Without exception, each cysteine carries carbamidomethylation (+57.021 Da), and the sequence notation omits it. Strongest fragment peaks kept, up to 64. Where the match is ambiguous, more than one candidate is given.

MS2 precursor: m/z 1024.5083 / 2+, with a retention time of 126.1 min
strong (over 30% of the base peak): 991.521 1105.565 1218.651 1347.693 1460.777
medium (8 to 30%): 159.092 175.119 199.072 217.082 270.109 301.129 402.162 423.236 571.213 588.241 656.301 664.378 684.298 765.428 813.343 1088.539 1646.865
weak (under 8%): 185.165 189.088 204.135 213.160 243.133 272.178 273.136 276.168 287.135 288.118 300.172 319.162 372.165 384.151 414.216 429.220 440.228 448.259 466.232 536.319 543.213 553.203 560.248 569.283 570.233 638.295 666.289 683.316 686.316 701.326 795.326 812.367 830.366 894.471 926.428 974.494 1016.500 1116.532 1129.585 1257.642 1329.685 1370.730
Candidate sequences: {"DTANWLEINPETGAIFTR": 0.99}
Cleavages seen: 15 of 17; Organism: Mus musculus; Neutral mass: 2047.002 Da; Stretches of unproven order: D1-T2, G13-A14
Annotation: 175.119 y1; 276.168 y2; 423.236 y3; 536.319 y4; 664.378 y6; 765.428 y7; 894.471 y8; 991.521 y9; 1105.565 y10; 1218.651 y11; 1347.693 y12; 1460.777 y13; 1646.865 y14; 217.082 b2; 288.118 b3; 402.162 b4; 588.241 b5; 701.326 b6; 830.366 b7; 974.494 y9-NH3; 1088.539 y10-NH3; 1329.685 y12-H2O; 199.072 b2-H2O; 270.109 b3-H2O; 384.151 b4-H2O; 570.233 b5-H2O; 571.213 b5-NH3; 683.316 b6-H2O; 684.298 b6-NH3; 813.343 b7-NH3; 926.428 b8-NH3; 189.088 a2; 560.248 a5; 243.133 int(LE); 272.178 int(WL-CO); 273.136 int(NW-CO); 287.135 int(TAN); 300.172 int(WL); 301.129 int(NW); 372.165 int(ANW); 414.216 int(NWL); 159.092 immonium W

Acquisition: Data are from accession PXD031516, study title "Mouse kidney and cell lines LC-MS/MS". The analysed material came from Mus musculus. Proteolysis: trypsin. Spectra were acquired by HCD fragmentation.